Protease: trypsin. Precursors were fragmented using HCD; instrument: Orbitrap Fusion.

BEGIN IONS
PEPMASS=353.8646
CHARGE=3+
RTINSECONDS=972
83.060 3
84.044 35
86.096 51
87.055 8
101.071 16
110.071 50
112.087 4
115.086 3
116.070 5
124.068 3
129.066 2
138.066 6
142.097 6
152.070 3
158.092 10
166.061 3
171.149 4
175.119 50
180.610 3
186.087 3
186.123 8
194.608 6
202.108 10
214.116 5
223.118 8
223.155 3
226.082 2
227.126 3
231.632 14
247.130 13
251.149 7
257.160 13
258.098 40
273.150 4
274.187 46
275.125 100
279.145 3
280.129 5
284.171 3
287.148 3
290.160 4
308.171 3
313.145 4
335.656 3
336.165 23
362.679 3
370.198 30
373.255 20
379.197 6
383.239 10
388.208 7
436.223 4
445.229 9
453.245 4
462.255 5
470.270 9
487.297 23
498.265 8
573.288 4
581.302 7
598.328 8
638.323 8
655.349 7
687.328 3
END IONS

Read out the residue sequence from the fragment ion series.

From precursor m/z 353.8646 and charge 3+, the neutral mass comes to 1058.572 Da.

The y ladder begins at 19.018 (water plus a proton) and is read from the C-terminus:
y1 175.119: +156.101 = R
y2 274.187: +99.068 = V
y3 373.255: +99.068 = V
y4 487.297: +114.042 = N
MH+ - last y ion: 572.28 = an unassigned stretch

With a proton (1.007) as the starting point, the b ladder from the N-terminus reads:
b2 275.125: +274.118 = a gap consistent with H + H
b3 388.208: +113.083 = L/I
b4 445.229: +57.021 = G
b5 573.288: +128.059 = Q
b6 687.328: +114.040 = N
MH+ less water exceeds the last b ion by 354.24, corresponding to an unassigned stretch

So far the sequence reads [274.118 Da]LGQNVVR, with masses in place of the unread parts. L stands for leucine or isoleucine, which have the same mass.

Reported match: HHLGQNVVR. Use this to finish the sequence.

HH accounts for the 274.118 gap (calc. 274.118).
Calculated mass 1058.573 Da; observed 1058.572 Da.

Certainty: 99%
Fragment assignments: b2 at 275.13, imm L/I at 86.10, y1 at 175.12, imm H at 110.07, y2 at 274.19, imm Q-17 at 84.04, b3-18 at 370.20, y4 at 487.30, y3 at 373.26, imm Q at 101.07, a2 at 247.13, y2-17 at 257.16, y1-17 at 158.09, b4 at 445.23, y4-17 at 470.27, imm N at 87.06, y5-17 at 598.33, b4(2+) at 223.12, internal NV-28 at 186.12, y6-17 at 655.35, internal HL at 251.15, b3 at 388.21, b2(2+) at 138.07, b3(2+) at 194.61, internal NV at 214.12, b5 at 573.29, y8-17(2+) at 453.25, imm R-17 at 112.09, internal HL-28 at 223.16, internal GQ at 186.09, b5(2+) at 287.15, b6 at 687.33, b6-17(2+) at 335.66, internal HLG at 308.17